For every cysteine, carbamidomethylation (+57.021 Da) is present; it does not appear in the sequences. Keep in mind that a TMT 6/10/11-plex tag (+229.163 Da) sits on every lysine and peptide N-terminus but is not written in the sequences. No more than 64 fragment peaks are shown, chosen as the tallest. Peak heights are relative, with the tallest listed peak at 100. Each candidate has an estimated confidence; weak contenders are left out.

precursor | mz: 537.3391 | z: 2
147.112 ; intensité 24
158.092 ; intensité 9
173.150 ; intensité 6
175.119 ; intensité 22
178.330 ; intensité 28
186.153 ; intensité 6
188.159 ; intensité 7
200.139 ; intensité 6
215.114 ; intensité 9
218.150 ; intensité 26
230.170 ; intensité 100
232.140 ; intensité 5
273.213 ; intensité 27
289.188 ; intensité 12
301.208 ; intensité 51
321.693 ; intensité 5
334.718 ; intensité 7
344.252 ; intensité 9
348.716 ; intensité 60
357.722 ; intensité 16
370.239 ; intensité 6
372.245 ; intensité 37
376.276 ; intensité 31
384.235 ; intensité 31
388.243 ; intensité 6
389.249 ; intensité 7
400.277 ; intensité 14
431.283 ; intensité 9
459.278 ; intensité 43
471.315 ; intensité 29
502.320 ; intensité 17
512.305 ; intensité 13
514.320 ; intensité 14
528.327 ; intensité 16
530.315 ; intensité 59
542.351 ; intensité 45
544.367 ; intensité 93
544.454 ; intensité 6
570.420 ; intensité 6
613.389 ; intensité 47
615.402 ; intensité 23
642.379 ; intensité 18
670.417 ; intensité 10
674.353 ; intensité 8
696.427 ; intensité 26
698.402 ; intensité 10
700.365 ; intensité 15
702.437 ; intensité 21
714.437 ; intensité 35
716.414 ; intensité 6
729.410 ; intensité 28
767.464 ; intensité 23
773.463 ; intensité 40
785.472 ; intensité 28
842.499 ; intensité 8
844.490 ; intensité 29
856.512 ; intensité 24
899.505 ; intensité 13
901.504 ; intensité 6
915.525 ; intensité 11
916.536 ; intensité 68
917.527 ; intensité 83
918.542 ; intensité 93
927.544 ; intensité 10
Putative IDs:
* AASAPAK (99%)
Modifications: only the fixed ones | Monoisotopic mass: 1072.6646 Da | Precursor error: -0.9 ppm | Matched intensity: 34% | Bond coverage: 5 of 6 | Source protein: Treacle protein (TCOF1, Q13428) | Protein's organism: Homo sapiens | Neutral mass: 1072.664 Da | Residues the ladder does not order: P5-A6
Annotation: 230.170 intact tag; 544.367 y3; 530.315 b4; 301.208 b1; 459.278 b3; 372.245 b2; 376.276 y1; 273.213 a1; 615.402 y4; 702.437 y5; 502.320 a4; 512.305 b4-H2O; 698.402 b6; 431.283 a3; 344.252 a2
Probable co-eluting peptide: AVNQSIGR/2 at m/z 537.32, with 175.119 y1; 232.140 y2; 400.277 b2; 514.320 b3; 642.379 b4; 729.410 b5; 842.499 b6

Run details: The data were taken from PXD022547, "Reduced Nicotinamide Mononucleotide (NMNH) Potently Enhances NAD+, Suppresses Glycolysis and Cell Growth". This one is from Homo sapiens. Conditions of this sample: material: cultured cells. The sample was digested using trypsin. Acquired on Orbitrap Fusion Lumos with HCD.